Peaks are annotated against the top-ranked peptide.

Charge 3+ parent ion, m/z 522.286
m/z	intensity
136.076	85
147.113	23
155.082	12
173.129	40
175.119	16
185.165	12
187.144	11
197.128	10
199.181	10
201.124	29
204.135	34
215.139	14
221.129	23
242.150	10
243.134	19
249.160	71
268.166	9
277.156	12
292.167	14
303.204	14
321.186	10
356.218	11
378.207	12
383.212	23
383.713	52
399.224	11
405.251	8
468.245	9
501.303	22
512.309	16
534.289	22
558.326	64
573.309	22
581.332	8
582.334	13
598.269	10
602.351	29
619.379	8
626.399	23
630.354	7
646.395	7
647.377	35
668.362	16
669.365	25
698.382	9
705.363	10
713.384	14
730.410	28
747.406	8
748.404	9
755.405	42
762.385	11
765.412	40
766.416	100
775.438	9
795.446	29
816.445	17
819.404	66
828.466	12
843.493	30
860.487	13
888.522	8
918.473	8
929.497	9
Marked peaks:
147.113 y1
204.135 y2
303.204 y3
501.303 y5
558.326 y6
705.363 y7
762.385 y8
819.404 y9
918.473 y10
292.167 b2
405.251 b3
534.289 b4
647.377 b5
860.487 b8
242.150 y5-18^2
698.382 y8-64
755.405 y9-64
630.354 b5-17
619.379 a5
356.218 internal LEI
399.224 internal EIVG
136.076 imm Y
Peptide candidates:
1) YKLEIVGGM(ox)GPTVGK | 0.99
Modified residues: oxidation on M9
Backbone bonds with an ion: 12 of 14
Precursor neutral mass: 1563.836 Da

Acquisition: Peptides were produced with trypsin as the protease. These spectra were measured on Orbitrap Fusion Lumos.